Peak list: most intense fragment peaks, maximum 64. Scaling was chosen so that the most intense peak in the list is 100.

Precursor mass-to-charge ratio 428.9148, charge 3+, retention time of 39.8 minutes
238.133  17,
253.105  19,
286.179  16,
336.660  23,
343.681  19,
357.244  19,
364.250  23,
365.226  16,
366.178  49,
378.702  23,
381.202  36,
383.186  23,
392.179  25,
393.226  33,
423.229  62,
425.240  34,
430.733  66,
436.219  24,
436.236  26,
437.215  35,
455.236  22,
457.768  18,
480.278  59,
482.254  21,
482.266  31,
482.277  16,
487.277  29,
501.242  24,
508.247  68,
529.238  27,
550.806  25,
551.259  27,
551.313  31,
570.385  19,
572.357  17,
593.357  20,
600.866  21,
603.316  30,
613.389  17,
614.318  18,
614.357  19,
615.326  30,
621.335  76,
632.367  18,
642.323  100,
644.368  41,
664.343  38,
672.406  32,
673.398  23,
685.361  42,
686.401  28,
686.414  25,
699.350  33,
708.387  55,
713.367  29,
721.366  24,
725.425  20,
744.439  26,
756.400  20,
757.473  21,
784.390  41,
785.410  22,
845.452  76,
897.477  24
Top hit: AIAAIHDIYLGK (90%)
Modifications: none
Chemical formula: C60H97N15O16
Calculated monoisotopic mass: 1283.7238 Da
Mass error: -0.9 ppm
Precursor neutral mass: 1283.723 Da
What each peak is: 480.278 (y(4)), 593.357 (y(5)), 708.387 (y(6)), 845.452 (y(7)), 423.229 (y(7)++), 550.806 (y(10)++), 551.313 (y(10)++ isotope)

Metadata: Species sampled: Phocaeicola dorei CL02T00C15. The study asks how Bacteroides species change Clostridioides difficile toxin expression in mixed biofilms. Proteomics compares Phocaeicola (Bacteroides) dorei biofilms grown alone with biofilms co-cultured with C. difficile, three biological replicates each. The sample: strain: CL02T00C15; medium: SAB+ broth. Protease: trypsin. Instrument used: timsTOF Pro.